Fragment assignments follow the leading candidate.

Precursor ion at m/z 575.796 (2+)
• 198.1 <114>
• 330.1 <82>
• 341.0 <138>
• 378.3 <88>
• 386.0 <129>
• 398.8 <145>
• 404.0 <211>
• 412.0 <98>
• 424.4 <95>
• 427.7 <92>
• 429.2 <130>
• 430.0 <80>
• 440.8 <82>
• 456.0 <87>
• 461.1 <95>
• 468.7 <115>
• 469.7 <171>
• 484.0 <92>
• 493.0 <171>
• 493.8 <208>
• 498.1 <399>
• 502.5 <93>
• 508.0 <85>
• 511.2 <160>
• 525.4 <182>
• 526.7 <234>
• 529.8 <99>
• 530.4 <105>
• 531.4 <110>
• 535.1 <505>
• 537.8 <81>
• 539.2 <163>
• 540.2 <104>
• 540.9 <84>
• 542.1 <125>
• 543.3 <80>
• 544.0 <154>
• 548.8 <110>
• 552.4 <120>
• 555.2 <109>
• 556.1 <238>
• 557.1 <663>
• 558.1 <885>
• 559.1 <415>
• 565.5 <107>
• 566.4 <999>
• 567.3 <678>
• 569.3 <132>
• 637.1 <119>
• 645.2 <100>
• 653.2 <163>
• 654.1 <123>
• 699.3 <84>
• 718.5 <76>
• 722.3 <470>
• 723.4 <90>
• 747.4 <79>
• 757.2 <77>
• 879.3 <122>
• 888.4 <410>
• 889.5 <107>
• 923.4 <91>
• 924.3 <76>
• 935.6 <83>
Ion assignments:
y6	722.3
y8++ +DV	468.7
b3 +DVD	330.1
b4 +V	429.2
b8	879.3
precursor-H2O++	566.4
y6 isotope	723.4
Match: DVDVPQQPPR 95%
Formula: C49H79N15O17
Theoretical neutral mass: 1149.5778 Da
Backbone bonds with an ion: 4 of 9
Stretches of unproven order: D1-V2, P5-P8, P9-R10

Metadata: Digestion enzyme: trypsin. The method of fragmentation was CID. Low-resolution MS/MS; allow 0.5 m/z on fragment masses.